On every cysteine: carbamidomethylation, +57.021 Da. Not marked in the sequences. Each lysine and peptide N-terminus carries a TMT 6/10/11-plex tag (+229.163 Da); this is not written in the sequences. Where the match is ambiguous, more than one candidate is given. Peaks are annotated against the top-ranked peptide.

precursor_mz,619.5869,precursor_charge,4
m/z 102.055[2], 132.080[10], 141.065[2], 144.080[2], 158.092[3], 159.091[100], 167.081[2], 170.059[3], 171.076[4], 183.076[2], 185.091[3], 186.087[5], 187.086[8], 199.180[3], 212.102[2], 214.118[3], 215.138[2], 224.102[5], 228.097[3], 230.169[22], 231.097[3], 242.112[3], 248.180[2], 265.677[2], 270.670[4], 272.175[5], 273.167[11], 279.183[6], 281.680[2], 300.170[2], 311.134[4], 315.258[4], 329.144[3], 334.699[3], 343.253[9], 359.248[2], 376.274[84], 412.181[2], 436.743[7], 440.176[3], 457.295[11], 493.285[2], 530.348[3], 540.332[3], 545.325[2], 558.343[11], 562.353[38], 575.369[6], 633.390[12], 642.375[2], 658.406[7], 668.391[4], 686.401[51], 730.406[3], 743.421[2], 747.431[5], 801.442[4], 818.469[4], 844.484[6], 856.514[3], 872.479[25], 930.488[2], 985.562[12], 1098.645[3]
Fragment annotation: no ion series assigned
Top candidate: none found

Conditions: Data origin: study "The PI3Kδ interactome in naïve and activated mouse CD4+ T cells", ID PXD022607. The specimen is from Mus musculus. Sample details: material: CD4+ T cell blasts; extract: streptavidin affinity purification; mixed: p110δ-AviTag vs control pull-down, unstimulated vs TCR-stimulated. Peptides were produced with trypsin as the protease. The mass spectrometer used was Q Exactive Plus, with HCD as the fragmentation method.